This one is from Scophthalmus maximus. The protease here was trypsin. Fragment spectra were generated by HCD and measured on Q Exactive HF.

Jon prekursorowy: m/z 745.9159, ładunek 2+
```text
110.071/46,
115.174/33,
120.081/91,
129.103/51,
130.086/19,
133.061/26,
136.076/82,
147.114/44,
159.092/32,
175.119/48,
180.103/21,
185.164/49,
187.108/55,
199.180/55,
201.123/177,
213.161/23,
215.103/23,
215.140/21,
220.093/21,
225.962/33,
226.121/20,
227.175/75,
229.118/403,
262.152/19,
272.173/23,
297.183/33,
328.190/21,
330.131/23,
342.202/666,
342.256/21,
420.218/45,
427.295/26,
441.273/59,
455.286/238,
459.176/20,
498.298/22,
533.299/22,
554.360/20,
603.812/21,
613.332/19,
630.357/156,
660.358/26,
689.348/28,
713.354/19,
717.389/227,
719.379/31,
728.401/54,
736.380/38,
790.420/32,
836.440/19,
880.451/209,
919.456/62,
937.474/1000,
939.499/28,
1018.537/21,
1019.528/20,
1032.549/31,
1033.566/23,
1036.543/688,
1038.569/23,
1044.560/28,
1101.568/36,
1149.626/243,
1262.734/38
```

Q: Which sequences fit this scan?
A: DIIIVGYSPLGTSR (prob. 0.99)

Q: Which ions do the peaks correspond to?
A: immonium Y = 136.08, y1 = 175.12, int(IV-CO) = 185.16, int(II-CO) = 199.18, a2 = 201.12, int(IV) = 213.16, int(II) = 227.18, b2 = 229.12, y2 = 262.15, b3 = 342.20, y4 = 420.22, a4 = 427.30, b4 = 455.29, y5 = 533.30, b5 = 554.36, y6-NH3 = 613.33, y6 = 630.36, y7 = 717.39, y8 = 880.45, y9-H2O = 919.46, y9 = 937.47, y10-H2O = 1018.54, y10 = 1036.54, y11 = 1149.63

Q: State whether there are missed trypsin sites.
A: Missed cleavages: none.